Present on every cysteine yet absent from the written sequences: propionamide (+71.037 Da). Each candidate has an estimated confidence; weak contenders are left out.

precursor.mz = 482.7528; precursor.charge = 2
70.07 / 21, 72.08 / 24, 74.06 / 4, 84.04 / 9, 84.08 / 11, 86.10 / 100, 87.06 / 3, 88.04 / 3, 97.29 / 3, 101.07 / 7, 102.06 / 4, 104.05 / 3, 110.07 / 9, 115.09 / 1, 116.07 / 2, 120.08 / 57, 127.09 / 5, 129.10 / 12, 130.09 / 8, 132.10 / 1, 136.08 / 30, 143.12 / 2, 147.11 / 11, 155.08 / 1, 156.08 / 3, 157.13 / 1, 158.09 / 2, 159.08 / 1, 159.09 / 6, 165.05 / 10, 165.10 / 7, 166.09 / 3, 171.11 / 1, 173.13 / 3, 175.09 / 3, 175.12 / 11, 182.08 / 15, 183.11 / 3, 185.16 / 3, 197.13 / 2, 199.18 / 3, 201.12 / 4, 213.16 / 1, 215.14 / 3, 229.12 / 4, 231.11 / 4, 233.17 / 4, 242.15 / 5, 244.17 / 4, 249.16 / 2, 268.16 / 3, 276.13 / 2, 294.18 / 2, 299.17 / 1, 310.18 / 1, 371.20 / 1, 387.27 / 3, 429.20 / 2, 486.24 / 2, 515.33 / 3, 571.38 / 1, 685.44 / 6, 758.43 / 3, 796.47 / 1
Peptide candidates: unassigned

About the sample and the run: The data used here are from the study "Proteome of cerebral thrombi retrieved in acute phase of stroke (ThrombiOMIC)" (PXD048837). Sample: Homo sapiens. Sample conditions: material: cerebral thrombus; clinical group: acute ischemic stroke with large vessel occlusion; treatment: mechanical thrombectomy; extract: gel portion 130-40 kDa, in-gel tryptic digest. Protease: trypsin. Peptides were fragmented with HCD and the spectra were recorded on Q Exactive.